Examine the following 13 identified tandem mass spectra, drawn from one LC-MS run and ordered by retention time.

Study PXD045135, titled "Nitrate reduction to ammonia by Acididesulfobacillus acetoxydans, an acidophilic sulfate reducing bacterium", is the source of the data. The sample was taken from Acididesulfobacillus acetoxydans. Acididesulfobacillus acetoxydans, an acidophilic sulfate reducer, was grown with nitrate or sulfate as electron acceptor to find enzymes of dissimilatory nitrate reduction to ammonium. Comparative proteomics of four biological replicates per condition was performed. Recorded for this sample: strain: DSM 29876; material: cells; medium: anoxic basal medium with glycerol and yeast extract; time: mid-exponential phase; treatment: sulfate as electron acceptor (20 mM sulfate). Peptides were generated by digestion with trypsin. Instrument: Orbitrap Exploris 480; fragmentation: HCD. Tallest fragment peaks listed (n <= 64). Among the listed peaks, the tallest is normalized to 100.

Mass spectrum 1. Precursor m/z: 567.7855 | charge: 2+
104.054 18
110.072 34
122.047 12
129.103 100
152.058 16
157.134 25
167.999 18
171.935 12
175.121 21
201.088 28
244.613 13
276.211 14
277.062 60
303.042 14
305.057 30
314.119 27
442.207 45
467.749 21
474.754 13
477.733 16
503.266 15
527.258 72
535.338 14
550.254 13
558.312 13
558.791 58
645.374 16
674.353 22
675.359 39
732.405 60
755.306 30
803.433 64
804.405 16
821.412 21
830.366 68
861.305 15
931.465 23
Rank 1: EAMASVERNK
Confidence in the match: secure, 99%
Mods: none
Calculated mass: 1133.5499 Da
Peak labels:
104.054 → immonium M
129.103 → y1-H2O
201.088 → b2
314.119 → b3-H2O
467.749 → y8++
503.266 → y9++
558.791 → parent-H2O++
645.374 → y5
732.405 → y6
803.433 → y7

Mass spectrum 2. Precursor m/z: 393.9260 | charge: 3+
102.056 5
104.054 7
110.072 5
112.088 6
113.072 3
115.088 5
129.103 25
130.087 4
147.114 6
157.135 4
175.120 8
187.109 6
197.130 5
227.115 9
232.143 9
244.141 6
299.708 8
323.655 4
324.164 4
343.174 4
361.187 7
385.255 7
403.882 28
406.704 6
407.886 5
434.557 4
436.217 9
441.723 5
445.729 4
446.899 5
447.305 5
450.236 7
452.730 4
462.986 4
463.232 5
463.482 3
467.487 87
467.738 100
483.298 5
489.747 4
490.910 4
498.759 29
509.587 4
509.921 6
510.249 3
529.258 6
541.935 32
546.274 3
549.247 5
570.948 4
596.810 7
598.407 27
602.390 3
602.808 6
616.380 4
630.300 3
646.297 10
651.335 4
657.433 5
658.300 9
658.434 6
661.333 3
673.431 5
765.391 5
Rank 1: SKAPVVPVKVR
Confidence in the match: probable, 90%
Mods: none
Calculated mass: 1178.7499 Da
Peak labels:
112.088 → immonium R-NH3
175.120 → y1
299.708 → y5++
385.255 → y3-NH3
447.305 → y8++
483.298 → b5
598.407 → y5

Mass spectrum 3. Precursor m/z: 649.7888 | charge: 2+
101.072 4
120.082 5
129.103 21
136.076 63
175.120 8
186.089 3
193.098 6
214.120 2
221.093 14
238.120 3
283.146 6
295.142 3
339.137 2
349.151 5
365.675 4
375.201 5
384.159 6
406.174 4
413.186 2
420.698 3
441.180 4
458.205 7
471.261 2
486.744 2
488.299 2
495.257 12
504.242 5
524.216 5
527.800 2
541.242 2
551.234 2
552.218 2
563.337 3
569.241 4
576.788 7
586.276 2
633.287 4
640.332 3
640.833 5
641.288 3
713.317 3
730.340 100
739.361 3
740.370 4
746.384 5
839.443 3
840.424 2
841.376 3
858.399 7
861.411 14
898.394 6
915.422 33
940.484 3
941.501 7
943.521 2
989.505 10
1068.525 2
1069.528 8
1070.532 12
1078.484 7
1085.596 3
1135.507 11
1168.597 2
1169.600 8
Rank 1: YGYGQPEEAER
Confidence in the match: secure, 99%
Mods: none
Calculated mass: 1297.5575 Da
Peak labels:
101.072 → immonium Q
136.076 → immonium Y
175.120 → y1
186.089 → int. GQ
193.098 → a2
221.093 → b2
349.151 → int. YGQ
365.675 → y6++
375.201 → y3
384.159 → b3
406.174 → int. GYGQ
413.186 → a4
420.698 → y7-H2O++
441.180 → b4
504.242 → y4
541.242 → a5
569.241 → b5
633.287 → y5
713.317 → y6-NH3
730.340 → y6
841.376 → y7-NH3
858.399 → y7
898.394 → y8-NH3
915.422 → y8
1078.484 → y9
1135.507 → y10

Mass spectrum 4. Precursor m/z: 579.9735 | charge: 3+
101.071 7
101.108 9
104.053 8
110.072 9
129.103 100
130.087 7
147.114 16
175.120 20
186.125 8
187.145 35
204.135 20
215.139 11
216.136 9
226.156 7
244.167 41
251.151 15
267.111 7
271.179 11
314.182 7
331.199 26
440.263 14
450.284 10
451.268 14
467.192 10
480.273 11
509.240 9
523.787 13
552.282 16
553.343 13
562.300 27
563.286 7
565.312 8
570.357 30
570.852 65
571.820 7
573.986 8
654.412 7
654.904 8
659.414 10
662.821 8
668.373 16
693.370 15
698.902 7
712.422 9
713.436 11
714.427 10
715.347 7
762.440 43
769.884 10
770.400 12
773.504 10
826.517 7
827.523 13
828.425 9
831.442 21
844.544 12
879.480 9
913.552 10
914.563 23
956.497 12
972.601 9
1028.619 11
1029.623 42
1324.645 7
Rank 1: AKTIMGEQSVQDFRK
Confidence in the match: probable, 90%
Mods: none
Calculated mass: 1736.8880 Da
Peak labels:
101.071 → immonium Q
101.108 → immonium K
104.053 → immonium M
129.103 → y1-H2O
130.087 → y1-NH3
147.114 → y1
450.284 → y3
565.312 → y4
662.821 → y11++
693.370 → y5
769.884 → y13++
879.480 → y7
1324.645 → y11

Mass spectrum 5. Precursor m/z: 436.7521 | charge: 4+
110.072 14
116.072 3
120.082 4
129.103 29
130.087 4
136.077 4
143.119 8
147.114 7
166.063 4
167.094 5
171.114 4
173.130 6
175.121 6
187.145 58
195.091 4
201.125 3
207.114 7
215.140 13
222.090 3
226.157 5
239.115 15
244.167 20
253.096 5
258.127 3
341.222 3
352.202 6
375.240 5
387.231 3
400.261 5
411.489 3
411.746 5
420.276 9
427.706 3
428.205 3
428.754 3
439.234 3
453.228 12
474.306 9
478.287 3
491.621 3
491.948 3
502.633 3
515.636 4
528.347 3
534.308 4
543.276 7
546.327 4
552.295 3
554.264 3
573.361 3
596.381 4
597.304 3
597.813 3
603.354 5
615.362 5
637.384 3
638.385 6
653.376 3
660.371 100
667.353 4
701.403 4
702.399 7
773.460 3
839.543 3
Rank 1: THLSLTHDPTLKGVPK
Confidence in the match: secure, 99%
Mods: none
Calculated mass: 1742.9679 Da
Peak labels:
110.072 → immonium H
129.103 → y1-H2O
130.087 → y1-NH3
147.114 → y1
226.157 → y2-H2O
239.115 → b2
244.167 → y2
352.202 → b3
400.261 → y4
411.489 → y15++++
420.276 → y8++
439.234 → b4
453.228 → b8++
502.633 → y14+++
534.308 → b5-H2O
543.276 → b10-H2O++
596.381 → int. PTLKGV
653.376 → b6
839.543 → y8

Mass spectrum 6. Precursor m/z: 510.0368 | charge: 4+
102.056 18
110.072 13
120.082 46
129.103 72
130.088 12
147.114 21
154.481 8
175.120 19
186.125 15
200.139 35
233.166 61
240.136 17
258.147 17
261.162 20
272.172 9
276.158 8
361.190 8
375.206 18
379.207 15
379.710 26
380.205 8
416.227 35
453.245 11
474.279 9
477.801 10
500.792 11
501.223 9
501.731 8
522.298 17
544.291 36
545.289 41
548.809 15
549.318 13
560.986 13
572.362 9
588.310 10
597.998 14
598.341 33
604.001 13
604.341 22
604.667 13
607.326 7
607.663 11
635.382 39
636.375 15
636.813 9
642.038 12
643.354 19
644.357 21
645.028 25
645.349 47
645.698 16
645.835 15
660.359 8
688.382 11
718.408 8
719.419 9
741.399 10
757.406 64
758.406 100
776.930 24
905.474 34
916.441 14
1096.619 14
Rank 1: NLEKAEQKPNHILFVEK
Confidence in the match: secure, 99%
Mods: none
Calculated mass: 2036.1055 Da
Peak labels:
102.056 → immonium E
110.072 → immonium H
120.082 → immonium F
129.103 → y1-H2O
130.088 → y1-NH3
147.114 → y1
200.139 → a2
258.147 → y2-H2O
276.158 → y2
522.298 → y4
548.809 → y9++
560.986 → y14+++
604.001 → y15+++
604.341 → y10-NH3++
635.382 → y5
636.813 → b11-NH3++
741.399 → y12++
758.406 → b13++
776.930 → y13++
1096.619 → y9

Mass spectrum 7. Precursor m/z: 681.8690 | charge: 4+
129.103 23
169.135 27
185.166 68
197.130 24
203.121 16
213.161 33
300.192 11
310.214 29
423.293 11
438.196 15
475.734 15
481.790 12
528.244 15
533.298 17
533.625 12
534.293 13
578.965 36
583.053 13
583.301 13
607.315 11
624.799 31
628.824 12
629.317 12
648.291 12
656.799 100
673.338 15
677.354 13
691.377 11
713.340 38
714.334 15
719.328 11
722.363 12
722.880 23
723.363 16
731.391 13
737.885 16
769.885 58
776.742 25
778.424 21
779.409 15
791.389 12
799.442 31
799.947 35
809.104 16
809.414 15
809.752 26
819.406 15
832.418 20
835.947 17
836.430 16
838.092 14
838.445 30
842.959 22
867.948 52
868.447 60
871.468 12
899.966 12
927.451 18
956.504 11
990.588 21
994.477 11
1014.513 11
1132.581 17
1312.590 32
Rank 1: LVSPHGGKLTPVLLPESERADYM[+15.9949]AK
Confidence in the match: probable, 90%
Mods: oxidation on M23
Calculated mass: 2723.4316 Da
Peak labels:
129.103 → y1-H2O
169.135 → int. PV-CO
185.166 → a2
197.130 → int. PV
213.161 → b2
300.192 → b3
310.214 → int. PVL
438.196 → y11+++
528.244 → y4
534.293 → b5
578.965 → y15+++
624.799 → y11-CH4SO++
648.291 → y11-NH3++
656.799 → y11++
677.354 → parent-H2O++++
713.340 → y12++
737.885 → y13-CH4SO++
769.885 → y13++
776.742 → y21+++
809.104 → y22+++
819.406 → y14++
835.947 → y15-CH4SO++
836.430 → b23+++
838.092 → y23+++
867.948 → y15++
868.447 → y15++ iso1
990.588 → b10
1312.590 → y11

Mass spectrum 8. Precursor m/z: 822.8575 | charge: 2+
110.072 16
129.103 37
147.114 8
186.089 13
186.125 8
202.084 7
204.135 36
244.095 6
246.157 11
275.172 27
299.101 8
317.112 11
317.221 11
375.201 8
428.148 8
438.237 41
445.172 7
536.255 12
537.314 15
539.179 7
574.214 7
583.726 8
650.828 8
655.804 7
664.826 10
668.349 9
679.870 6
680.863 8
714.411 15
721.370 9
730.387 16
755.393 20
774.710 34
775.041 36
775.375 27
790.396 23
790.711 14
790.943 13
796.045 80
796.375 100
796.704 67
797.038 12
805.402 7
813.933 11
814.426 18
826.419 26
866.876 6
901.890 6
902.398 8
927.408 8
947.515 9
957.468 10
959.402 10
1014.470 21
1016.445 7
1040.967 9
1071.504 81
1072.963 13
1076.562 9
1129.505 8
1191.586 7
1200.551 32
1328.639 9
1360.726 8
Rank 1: GGSDQEGGMASMVYAGK
Confidence in the match: secure, 99%
Mods: none
Calculated mass: 1643.6920 Da
Peak labels:
129.103 → y1-H2O
147.114 → y1
186.125 → y2-H2O
202.084 → b3
204.135 → y2
244.095 → int. EGG
275.172 → y3
299.101 → b4-H2O
317.112 → b4
428.148 → b5-NH3
438.237 → y4
445.172 → b5
536.255 → y11++
574.214 → b6
655.804 → y13-H2O++
668.349 → y6
826.419 → y8
957.468 → y9
1071.504 → y11
1200.551 → y12

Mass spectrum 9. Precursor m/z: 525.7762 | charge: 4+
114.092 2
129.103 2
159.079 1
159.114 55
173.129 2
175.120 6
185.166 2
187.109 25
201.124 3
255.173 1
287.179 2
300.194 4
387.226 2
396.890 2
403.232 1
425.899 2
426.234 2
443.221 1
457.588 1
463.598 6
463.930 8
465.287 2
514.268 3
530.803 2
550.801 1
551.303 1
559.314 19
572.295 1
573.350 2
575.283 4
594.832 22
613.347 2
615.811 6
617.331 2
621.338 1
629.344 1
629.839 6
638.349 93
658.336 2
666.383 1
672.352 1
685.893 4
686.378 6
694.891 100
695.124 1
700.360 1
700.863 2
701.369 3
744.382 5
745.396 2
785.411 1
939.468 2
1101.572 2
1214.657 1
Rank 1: KANEAVSGLSSRDPLGDIDR
Confidence in the match: probable, 90%
Mods: none
Calculated mass: 2099.0607 Da
Peak labels:
175.120 → y1
403.232 → y3
443.221 → b4
514.268 → b5
572.295 → y10++
575.283 → y5
615.811 → y11++
658.336 → b13++
672.352 → y12++
700.360 → b7
700.863 → y13++
701.369 → y13++ iso1
744.382 → y14++
785.411 → y7
Looks chimeric with: SVISAGMVKELRER (3+, m/z 525.63): b2 187.109, b3 300.194, b4 387.226, y4 573.350, b8 745.396

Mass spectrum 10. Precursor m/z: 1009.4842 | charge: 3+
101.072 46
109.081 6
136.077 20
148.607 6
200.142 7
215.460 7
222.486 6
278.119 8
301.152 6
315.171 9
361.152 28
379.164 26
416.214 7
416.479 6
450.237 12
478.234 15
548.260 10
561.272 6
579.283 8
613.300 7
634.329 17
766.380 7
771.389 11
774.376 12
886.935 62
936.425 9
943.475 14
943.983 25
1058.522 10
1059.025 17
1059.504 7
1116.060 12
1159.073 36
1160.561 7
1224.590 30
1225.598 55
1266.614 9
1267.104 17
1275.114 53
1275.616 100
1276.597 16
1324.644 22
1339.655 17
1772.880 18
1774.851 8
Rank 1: YSQVTMSNVMLPQHANPSGNVHGGEIMK
Confidence in the match: probable, 90%
Mods: none
Calculated mass: 3025.4208 Da
Peak labels:
101.072 → immonium Q
136.077 → immonium Y
301.152 → int. SNV
315.171 → int. SQV
361.152 → b3-H2O
379.164 → b3
416.214 → int. SQVT
450.237 → a4
478.234 → b4
548.260 → int. PQHAN
561.272 → b5-H2O
579.283 → b5
613.300 → y12++
634.329 → y6
771.389 → y7
774.376 → y15++
886.935 → y17++
943.475 → y18++
943.983 → y18++ iso1
1058.522 → y20++
1059.025 → y20++ iso1
1159.073 → y22++
1224.590 → y23++
1225.598 → y12
1266.614 → y24-NH3++
1267.104 → y24-NH3++ iso1
1275.114 → y24++
1275.616 → y24++ iso1
1324.644 → y25++
1339.655 → y13
1772.880 → y17

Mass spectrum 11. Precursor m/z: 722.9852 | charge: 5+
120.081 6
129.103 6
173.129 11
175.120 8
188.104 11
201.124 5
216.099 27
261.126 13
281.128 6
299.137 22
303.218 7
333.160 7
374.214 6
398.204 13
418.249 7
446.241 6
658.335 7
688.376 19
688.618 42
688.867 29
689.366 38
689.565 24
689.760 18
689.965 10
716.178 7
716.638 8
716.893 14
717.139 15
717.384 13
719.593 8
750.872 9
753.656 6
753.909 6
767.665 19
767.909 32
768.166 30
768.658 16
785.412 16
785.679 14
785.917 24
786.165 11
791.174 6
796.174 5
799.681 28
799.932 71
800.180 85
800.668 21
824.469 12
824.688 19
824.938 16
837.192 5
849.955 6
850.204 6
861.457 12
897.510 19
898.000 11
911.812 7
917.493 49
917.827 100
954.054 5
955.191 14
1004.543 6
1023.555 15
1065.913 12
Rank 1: NTTVGAGFLPAHLRPIAGSLHANGNPWSGEREKR
Confidence in the match: probable, 90%
Mods: none
Calculated mass: 3609.8665 Da
Peak labels:
120.081 → immonium F
175.120 → y1
188.104 → a2
216.099 → b2
299.137 → b3-H2O
303.218 → y2
398.204 → b4-H2O
658.335 → y11++
719.593 → parent-NH3^5
750.872 → y13++
861.457 → b9
917.493 → b27+++
917.827 → b27+++ iso1
955.191 → y26+++
1065.913 → y30+++

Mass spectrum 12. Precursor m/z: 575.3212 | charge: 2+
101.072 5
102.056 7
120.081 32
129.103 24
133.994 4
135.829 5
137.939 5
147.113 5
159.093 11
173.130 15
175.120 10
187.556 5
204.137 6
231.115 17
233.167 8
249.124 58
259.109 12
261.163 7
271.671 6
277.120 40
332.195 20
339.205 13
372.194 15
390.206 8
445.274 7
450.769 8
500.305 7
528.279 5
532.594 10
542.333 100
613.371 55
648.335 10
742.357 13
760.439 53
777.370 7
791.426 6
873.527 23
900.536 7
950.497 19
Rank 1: EFLFAPLQGK
Confidence in the match: secure, 99%
Mods: none
Calculated mass: 1148.6230 Da
Peak labels:
101.072 → immonium Q
102.056 → a1
120.081 → immonium F
129.103 → y1-H2O
147.113 → y1
204.137 → y2
233.167 → int. FL-CO
249.124 → a2
259.109 → b2-H2O
261.163 → int. FL
271.671 → y5++
277.120 → b2
332.195 → y3
339.205 → int. PLQ
372.194 → b3-H2O
390.206 → b3
445.274 → y4
542.333 → y5
613.371 → y6
760.439 → y7
873.527 → y8

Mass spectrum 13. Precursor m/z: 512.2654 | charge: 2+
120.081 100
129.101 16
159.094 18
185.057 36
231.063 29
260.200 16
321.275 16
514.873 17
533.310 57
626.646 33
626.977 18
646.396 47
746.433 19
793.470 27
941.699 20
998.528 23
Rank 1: DDFLSWLK
Confidence in the match: secure, 99%
Mods: none
Calculated mass: 1022.5073 Da
Peak labels:
120.081 → immonium F
159.094 → immonium W
231.063 → b2
260.200 → y2
533.310 → y4
646.396 → y5
793.470 → y6